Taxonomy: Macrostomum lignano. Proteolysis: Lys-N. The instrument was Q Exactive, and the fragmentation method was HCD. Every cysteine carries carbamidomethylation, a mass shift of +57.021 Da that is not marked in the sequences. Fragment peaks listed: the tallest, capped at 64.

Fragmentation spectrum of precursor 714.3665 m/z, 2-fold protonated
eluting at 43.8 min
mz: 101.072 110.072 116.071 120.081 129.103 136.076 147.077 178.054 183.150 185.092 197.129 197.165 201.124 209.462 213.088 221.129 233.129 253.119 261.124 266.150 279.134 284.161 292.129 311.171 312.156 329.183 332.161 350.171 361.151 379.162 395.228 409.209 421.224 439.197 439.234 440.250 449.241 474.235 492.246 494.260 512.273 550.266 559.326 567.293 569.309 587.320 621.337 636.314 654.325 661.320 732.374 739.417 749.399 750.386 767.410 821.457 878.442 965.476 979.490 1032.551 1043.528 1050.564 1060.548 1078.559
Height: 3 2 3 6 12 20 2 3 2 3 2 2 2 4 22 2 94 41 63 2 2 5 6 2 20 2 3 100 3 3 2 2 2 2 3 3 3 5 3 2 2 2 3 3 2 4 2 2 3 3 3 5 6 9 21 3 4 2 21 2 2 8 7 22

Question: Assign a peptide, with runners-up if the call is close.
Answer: KFYQSLPDVPYA
Match probability: 99%
Other candidates: none close

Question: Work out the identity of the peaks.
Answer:
| m/z | ion |
|---|---|
| 253.119 | y2 |
| 350.171 | y3 |
| 449.241 | y4 |
| 661.320 | y6 |
| 439.234 | b3 |
| 567.293 | b4 |
| 654.325 | b5 |
| 767.410 | b6 |
| 979.490 | b8 |
| 1078.559 | b9 |
| 332.161 | y3-18 |
| 421.224 | b3-18 |
| 550.266 | b4-17 |
| 636.314 | b5-18 |
| 749.399 | b6-18 |
| 750.386 | b6-17 |
| 1060.548 | b9-18 |
| 739.417 | a6 |
| 1050.564 | a9 |
| 185.092 | internal-PD-28 |
| 197.129 | internal-VP |
| 201.124 | internal-SL |
| 213.088 | internal-PD |
| 233.129 | internal-PY-28 |
| 261.124 | internal-PY |
| 292.129 | internal-YQ |
| 311.171 | internal-QSL-18 |
| 312.156 | internal-PDV |
| 329.183 | internal-QSL |
| 361.151 | internal-YQS-18 |
| 379.162 | internal-YQS |
| 409.209 | internal-PDVP |
| 439.197 | internal-FYQ |
| 492.246 | internal-YQSL |
| 101.072 | Q immonium |
| 120.081 | F immonium |
| 136.076 | Y immonium |